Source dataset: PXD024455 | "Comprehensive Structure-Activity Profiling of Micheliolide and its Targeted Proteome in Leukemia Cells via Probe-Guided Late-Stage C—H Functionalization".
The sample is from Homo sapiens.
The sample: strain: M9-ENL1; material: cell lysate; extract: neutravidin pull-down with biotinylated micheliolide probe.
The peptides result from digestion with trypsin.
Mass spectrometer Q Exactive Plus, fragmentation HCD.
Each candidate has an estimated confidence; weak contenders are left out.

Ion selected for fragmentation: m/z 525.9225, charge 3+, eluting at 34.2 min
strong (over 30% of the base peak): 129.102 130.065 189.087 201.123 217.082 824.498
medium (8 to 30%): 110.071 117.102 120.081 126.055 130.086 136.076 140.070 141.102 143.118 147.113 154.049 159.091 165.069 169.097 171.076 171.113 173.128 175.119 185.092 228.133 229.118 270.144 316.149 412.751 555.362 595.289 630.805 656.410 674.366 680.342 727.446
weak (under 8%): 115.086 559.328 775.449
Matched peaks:
  175.119 y_1
  559.328 y_4
  595.289 y_11++
  630.805 y_12++
  680.342 y_13++
  217.082 b_2
  316.149 b_3
  189.087 a_2
  159.091 imm. W
Best match: SEVAAGGGSWDDRLR
Confidence in the match: 90%
Modifications: none
Formula: C65H102N22O24
Error: +1.2 ppm
Intensity explained: 34%
Protein: Microtubule-associated protein 1S (MAP1S, Q66K74)
Precursor neutral mass: 1574.746 Da
Stretches of unproven order: S1-E2, A5-D11, D12-L14